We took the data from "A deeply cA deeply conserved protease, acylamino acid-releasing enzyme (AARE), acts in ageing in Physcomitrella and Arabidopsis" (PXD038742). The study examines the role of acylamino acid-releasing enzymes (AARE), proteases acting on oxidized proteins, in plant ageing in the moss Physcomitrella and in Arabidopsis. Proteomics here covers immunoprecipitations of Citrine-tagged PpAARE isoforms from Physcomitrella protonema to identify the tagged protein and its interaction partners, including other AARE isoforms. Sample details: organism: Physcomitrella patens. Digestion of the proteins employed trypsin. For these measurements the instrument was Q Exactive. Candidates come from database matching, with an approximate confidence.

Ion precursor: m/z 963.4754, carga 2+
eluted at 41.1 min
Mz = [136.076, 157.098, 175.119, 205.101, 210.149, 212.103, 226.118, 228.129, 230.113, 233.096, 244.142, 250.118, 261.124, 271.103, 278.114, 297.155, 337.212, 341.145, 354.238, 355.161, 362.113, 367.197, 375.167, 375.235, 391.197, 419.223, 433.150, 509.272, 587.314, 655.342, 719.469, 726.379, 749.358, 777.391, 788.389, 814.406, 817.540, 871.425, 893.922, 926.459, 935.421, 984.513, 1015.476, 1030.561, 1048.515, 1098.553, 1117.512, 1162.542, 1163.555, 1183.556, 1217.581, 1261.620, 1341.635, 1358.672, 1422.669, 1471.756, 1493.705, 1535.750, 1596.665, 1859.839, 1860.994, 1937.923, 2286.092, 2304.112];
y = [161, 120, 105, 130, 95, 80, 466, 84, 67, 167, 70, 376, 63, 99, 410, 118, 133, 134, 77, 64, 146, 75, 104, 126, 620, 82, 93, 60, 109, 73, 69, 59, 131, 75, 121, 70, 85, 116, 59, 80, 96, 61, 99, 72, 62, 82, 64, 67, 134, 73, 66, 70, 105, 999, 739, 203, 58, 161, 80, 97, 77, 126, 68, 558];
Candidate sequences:
* NYILPYNIM(+15.99)SNPDLSR - 99%
PTMs: oxidation on M9 | Calculated monoisotopic mass: 1924.9353 Da | Share of listed intensity explained: 51% | Cleavages seen: 10 of 15 | Order not fixed by the main ion series: N1-Y2, P5-Y6, S10-N11, P12-D13, L14-S15
Identified fragments: 1358.672 = y12-CH4SO+; 1422.669 = y12+; 391.197 = b3+; 278.114 = b2+; 250.118 = a2+; 1471.756 = y13-CH4SO+; 1535.750 = y13+; 136.076 = immonium Y; 375.235 = y3+; 788.389 = y7+; 871.425 = y8-CH4SO+; 587.314 = y5+; 175.119 = y1+; 375.167 = int. PYN; 935.421 = y8+; 1098.553 = y10-CH4SO+; 244.142 = y2-H2O+; 1261.620 = y11-CH4SO+; 1162.542 = y10+; 1048.515 = y9+; 984.513 = y9-CH4SO+